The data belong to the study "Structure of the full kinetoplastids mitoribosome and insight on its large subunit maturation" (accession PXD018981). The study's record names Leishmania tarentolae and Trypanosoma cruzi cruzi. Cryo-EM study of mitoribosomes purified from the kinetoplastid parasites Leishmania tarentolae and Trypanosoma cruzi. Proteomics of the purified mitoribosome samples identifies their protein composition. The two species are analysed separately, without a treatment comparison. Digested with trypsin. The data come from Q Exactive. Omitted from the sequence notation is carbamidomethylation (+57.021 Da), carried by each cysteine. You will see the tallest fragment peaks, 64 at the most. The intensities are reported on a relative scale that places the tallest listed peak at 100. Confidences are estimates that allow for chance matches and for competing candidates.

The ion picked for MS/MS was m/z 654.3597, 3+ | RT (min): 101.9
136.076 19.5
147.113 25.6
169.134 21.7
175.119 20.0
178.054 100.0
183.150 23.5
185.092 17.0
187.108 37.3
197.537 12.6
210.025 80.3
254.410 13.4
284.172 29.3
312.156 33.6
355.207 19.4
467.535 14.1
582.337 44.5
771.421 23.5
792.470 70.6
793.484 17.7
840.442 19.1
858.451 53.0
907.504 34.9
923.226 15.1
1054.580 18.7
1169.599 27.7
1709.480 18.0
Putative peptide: LQRELMSPVDPLGGLAHK (fairly high)
Mods: none
Chemical formula: C86H145N25O25S
Error: +0.4 ppm
Matched intensity: 51%
Cleavages seen: 8 of 17
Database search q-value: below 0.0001
Taxon: Leishmania tarentolae
Labelled peaks: 792.470 (y8), 858.451 (b7), 582.337 (y6), 907.504 (y9), 312.156 (int PVD), 284.172 (y2), 1169.599 (b10), 147.113 (y1), 771.421 (b6), 355.207 (y3), 840.442 (b7-H2O), 1054.580 (b9), 185.092 (int SP)